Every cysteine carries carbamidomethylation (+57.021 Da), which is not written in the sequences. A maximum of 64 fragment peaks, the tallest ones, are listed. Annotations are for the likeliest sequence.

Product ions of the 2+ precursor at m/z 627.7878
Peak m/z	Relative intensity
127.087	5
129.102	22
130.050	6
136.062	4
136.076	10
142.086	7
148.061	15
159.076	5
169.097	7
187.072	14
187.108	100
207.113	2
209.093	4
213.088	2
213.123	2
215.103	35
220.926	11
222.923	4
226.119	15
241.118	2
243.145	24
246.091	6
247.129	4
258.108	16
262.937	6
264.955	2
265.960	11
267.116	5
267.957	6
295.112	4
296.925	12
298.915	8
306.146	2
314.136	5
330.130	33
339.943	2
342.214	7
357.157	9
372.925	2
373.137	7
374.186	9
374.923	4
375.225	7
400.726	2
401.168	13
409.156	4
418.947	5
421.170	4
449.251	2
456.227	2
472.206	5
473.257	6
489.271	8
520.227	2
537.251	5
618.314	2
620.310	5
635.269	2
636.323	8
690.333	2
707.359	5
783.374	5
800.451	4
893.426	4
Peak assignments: 148.061 [y1], 247.129 [y2], 375.225 [y3], 489.271 [y4], 620.310 [y5], 783.374 [y6], 215.103 [b2], 330.130 [b3], 401.168 [b4], 472.206 [b5], 635.269 [b6], 130.050 [y1-H2O], 187.108 [a2], 159.076 [int. DA-CO], 187.072 [int. DA], 243.145 [int. NK], 246.091 [int. MN], 258.108 [int. DAA], 267.116 [int. YM-CO], 295.112 [int. YM], 306.146 [int. AAY], 342.214 [int. NKV], 374.186 [int. MNK], 409.156 [int. YMN], 421.170 [int. DAAY], 473.257 [int. MNKV], 537.251 [int. YMNK], 136.076 [immonium Y]
Assignment: DVDAAYMNKVE - confident
Mods: none
Share of listed intensity explained: 65%
Bond coverage: 9 of 10
Precursor neutral mass: 1253.561 Da
Cleavage: one end was not made by the enzyme
Stretches of unproven order: D1-V2

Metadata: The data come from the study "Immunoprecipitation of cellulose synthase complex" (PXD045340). Species of origin: Arabidopsis thaliana. The proteins had been digested by trypsin. Acquisition details: instrument Q Exactive, fragmentation HCD.